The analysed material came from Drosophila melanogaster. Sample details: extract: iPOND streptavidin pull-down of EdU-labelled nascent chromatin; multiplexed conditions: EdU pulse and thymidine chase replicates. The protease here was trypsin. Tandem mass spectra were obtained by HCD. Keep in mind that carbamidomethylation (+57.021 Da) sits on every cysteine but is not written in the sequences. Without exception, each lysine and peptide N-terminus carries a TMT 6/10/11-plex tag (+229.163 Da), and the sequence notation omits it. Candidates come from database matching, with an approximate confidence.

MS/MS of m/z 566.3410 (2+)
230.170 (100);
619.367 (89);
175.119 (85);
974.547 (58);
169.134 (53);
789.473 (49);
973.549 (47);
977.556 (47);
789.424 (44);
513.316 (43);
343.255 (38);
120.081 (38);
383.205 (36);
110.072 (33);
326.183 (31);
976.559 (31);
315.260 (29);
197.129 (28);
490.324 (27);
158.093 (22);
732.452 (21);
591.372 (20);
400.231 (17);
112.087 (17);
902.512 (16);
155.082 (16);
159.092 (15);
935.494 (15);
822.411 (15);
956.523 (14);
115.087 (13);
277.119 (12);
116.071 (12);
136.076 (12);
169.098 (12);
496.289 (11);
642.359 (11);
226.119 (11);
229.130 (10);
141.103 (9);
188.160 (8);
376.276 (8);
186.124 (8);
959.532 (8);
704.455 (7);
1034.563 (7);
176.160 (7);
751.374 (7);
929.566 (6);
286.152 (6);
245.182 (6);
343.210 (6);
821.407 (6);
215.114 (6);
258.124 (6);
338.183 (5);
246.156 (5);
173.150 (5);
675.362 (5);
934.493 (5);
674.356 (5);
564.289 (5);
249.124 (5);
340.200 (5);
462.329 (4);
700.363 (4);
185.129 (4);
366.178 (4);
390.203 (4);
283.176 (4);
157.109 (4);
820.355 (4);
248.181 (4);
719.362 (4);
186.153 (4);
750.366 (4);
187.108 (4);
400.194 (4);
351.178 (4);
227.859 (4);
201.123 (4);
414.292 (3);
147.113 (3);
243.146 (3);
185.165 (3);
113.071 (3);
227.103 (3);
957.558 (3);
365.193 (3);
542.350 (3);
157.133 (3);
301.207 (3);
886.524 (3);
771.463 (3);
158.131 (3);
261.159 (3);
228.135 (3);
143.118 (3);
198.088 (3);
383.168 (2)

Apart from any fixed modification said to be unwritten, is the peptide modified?
No, nothing to report.

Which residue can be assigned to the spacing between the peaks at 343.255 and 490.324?
The observed gap, 147.069, agrees with the residue mass of phenylalanine (F), 147.068.

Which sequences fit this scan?
1. IFEIGPAR: 0.99

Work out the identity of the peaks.
112.087 (R-NH3 immonium) | 120.081 (F immonium) | 141.103 (int(PA-CO)) | 155.082 (int(GP)) | 157.109 (y1-H2O) | 158.093 (y1-NH3) | 169.098 (int(PA)) | 175.119 (y1) | 226.119 (int(GPA)) | 229.130 (y2-NH3) | 230.170 (intact tag) | 246.156 (y2) | 249.124 (int(FE-CO)) | 277.119 (int(FE)) | 315.260 (a1) | 326.183 (y3-NH3) | 343.210 (y3) | 343.255 (b1) | 383.205 (y4-NH3) | 390.203 (int(FEI)) | 400.231 (y4) | 462.329 (a2) | 490.324 (b2) | 496.289 (y5-NH3) | 513.316 (y5) | 591.372 (a3) | 619.367 (b3) | 642.359 (y6) | 704.455 (a4) | 732.452 (b4) | 771.463 (b5-H2O) | 789.424 (y7) | 789.473 (b5) | 886.524 (b6) | 929.566 (a7) | 957.558 (b7)

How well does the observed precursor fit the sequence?
The expected m/z is 566.3398, making the error +2.1 ppm.